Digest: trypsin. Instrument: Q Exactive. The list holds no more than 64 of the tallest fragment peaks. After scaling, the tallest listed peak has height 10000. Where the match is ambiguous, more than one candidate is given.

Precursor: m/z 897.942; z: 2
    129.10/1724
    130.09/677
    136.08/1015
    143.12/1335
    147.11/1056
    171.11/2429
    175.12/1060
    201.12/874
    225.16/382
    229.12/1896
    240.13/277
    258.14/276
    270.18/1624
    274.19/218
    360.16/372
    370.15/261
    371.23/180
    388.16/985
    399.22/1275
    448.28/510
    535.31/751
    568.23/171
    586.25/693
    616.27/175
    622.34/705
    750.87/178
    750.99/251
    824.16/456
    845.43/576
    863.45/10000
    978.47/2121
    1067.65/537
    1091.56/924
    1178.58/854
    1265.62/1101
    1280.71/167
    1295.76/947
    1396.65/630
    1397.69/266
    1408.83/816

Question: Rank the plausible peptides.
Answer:
#1 AVVEMSSIDPGSSSSTLK 99%

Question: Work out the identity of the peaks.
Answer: 147.11 y1 | 448.28 y4 | 535.31 y5 | 622.34 y6 | 863.45 y9 | 978.47 y10 | 1091.56 y11 | 1178.58 y12 | 1265.62 y13 | 1396.65 y14 | 171.11 b2 | 270.18 b3 | 399.22 b4 | 129.10 y1-H2O | 130.09 y1-NH3 | 845.43 y9-H2O | 143.12 a2 | 371.23 a4 | 201.12 int. SI | 229.12 int. VE

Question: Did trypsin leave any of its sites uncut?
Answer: Zero.